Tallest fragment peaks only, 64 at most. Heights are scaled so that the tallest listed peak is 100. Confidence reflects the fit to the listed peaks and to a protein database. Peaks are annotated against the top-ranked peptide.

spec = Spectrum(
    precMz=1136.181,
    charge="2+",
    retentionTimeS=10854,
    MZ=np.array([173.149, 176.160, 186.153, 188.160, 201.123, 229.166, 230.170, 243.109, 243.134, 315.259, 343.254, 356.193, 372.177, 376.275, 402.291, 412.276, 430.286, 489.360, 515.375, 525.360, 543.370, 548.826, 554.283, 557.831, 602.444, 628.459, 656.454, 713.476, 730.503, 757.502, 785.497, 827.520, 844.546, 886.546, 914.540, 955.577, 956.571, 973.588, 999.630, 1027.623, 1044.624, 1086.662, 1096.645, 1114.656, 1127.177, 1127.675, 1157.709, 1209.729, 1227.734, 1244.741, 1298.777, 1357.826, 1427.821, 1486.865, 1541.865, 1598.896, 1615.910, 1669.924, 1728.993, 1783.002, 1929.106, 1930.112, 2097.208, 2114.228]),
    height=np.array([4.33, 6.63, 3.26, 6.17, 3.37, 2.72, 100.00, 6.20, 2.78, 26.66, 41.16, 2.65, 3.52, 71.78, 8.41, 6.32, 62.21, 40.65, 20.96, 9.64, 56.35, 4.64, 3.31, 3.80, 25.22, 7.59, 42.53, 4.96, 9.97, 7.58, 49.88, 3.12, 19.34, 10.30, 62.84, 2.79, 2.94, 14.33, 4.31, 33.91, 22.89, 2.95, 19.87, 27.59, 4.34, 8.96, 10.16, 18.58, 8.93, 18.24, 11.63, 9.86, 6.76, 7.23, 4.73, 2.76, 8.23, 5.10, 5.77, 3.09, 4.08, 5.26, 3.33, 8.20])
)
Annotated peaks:
m/z 376.275: y1 +K[TMT6plex]
m/z 489.360: y2 +L
m/z 602.444: y3 +L
m/z 730.503: y4 +Q
m/z 844.546: y5 +N
m/z 973.588: y6 +E
m/z 1044.624: y7 +A
m/z 1157.709: y8 +L
m/z 1244.741: y9 +S
m/z 1357.826: y10 +L
m/z 1486.865: y11 +E
m/z 1615.910: y12 +E
m/z 1728.993: y13 +L
m/z 1929.106: y15 +SL
m/z 343.254: b1 +[TMT6plex]-L
m/z 430.286: b2 +S
m/z 543.370: b3 +L
m/z 656.454: b4 +L
m/z 785.497: b5 +E
m/z 914.540: b6 +E
m/z 1027.623: b7 +L
m/z 1114.656: b8 +S
m/z 1227.734: b9 +L
m/z 1298.777: b10 +A
m/z 1427.821: b11 +E
m/z 1541.865: b12 +N
m/z 1669.924: b13 +Q
m/z 1783.002: b14 +L
m/z 713.476: y4-NH3
m/z 827.520: y5-NH3
m/z 955.577: y6-H2O
m/z 1598.896: y12-NH3
m/z 412.276: b2-H2O
m/z 525.360: b3-H2O
m/z 1096.645: b8-H2O
m/z 1209.729: b9-H2O
m/z 315.259: a1
m/z 402.291: a2
m/z 515.375: a3
m/z 628.459: a4
m/z 757.502: a5
m/z 886.546: a6
m/z 999.630: a7
m/z 1086.662: a8
m/z 1127.177: prec-H2O++
m/z 1127.675: prec-NH3++
m/z 201.123: SL internal
m/z 243.109: NQ internal
m/z 243.134: LE internal
m/z 356.193: NQL internal
m/z 372.177: LEE internal
m/z 230.170: intact tag
m/z 1930.112: y15 isotope
Rank 1: [TMT6plex]-LSLLEELSLAENQLLK[TMT6plex]
ID confidence: 99%
Elemental formula: C97[13C]8H181N21[15N]2O31; Cleavages seen: 15 of 15; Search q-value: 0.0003; Source protein: Mimecan (OGN, P20774); Location: 166-181; Protein's organism: Homo sapiens; Order not fixed by the main ion series: none

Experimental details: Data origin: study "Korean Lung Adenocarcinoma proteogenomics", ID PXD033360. Organism of origin: Homo sapiens. Sample details: material: lung tissue; clinical group: never-smoker lung adenocarcinoma without EGFR or ALK alteration; extract: tryptic peptides, high-pH reversed-phase fraction, global proteome; fraction: 12. Digestion protease: trypsin. Acquisition details: instrument Q Exactive, fragmentation HCD.